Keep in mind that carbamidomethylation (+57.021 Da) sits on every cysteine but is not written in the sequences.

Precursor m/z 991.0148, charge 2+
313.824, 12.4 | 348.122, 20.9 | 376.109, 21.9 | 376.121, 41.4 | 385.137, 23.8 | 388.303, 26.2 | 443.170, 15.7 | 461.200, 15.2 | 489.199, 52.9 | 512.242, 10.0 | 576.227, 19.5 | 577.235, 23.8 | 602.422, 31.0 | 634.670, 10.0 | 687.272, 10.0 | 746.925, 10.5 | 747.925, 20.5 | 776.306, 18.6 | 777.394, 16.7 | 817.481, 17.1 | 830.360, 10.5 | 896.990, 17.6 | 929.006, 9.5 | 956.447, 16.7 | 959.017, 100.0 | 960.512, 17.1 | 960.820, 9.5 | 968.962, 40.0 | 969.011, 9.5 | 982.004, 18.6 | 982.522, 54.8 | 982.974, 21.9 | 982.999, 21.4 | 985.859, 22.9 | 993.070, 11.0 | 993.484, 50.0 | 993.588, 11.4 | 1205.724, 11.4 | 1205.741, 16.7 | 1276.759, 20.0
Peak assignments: 602.422 y5; 1205.724 y11; 1276.759 y12 +A; 746.925 y14++ +SE; 376.121 b3 +[Acetyl]-M[Oxidation]DA; 489.199 b4 +L; 576.227 b5 +S; 776.306 b7 +EA; 687.272 b6-H2O; 348.122 a3; 959.017 prec-CH4SO++; 982.004 prec-H2O++; 982.522 prec-NH3++
Assignment: [Acetyl]-M[Oxidation]DALSEANGTFALTLLKK, 0.90
Mods: acetylation on the N-terminus and oxidation on M1
Molecular formula: C87H145N21O29S
Cleavages seen: 6 of 17
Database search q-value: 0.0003
Neutral mass: 1980.015 Da
Order taken from the database: M1-A3, N8-L13, T14-K18

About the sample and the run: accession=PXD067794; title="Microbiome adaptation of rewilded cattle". Sample source (organism): Bos taurus. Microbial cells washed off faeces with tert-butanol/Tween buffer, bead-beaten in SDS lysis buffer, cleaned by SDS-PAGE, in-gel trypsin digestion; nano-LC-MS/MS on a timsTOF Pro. Recorded for this sample: material: feces; setting: rewilded free-ranging herd, forest and coastal foraging; extract: microbial cell protein, in-gel tryptic digest. Cleavage enzyme: trypsin. Data were collected on timsTOF Pro.